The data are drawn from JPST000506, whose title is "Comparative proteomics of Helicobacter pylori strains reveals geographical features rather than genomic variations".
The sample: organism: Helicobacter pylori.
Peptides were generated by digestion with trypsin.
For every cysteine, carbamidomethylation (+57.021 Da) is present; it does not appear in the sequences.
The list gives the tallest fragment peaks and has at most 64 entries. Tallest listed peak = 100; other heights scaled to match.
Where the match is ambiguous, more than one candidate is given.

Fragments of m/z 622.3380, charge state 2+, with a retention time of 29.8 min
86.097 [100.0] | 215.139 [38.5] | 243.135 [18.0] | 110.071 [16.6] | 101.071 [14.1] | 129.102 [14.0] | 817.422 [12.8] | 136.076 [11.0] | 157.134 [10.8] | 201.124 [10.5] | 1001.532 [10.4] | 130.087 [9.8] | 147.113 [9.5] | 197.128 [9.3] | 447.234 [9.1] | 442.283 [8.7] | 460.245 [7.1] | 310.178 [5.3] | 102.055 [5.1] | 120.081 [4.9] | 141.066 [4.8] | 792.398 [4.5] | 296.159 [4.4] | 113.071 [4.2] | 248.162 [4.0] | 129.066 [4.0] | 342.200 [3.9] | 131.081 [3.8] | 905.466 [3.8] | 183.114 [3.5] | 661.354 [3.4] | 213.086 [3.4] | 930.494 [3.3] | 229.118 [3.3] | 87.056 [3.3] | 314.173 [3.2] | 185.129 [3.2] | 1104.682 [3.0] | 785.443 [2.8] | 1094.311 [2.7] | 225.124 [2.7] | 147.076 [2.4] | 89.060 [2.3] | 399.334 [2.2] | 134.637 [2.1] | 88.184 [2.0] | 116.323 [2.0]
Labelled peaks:
| m/z | ion |
|---|---|
| 147.113 | y1 +K |
| 310.178 | y2 +Y |
| 447.234 | y3 +H |
| 817.422 | y6 +EQL |
| 930.494 | y7 +L |
| 1001.532 | y8 +A |
| 243.135 | b2 +EL |
| 314.173 | b3 +A |
| 129.102 | y1-H2O |
| 130.087 | y1-NH3 |
| 225.124 | b2-H2O |
| 296.159 | b3-H2O |
| 102.055 | a1 |
| 215.139 | a2 |
| 157.134 | internal-LA-CO |
| 185.129 | internal-LA |
| 86.097 | Imm-L/I |
| 101.071 | Imm-Q |
| 110.071 | Imm-H |
| 136.076 | Imm-Y |
Shortlist: {"ELALEQLHYK": 0.99}
Chemical formula: C57H90N14O17 | Monoisotopic mass: 1242.6608 Da | Precursor neutral mass: 1242.661 Da | Residues whose order the peaks leave open: E1-L2, E5-L7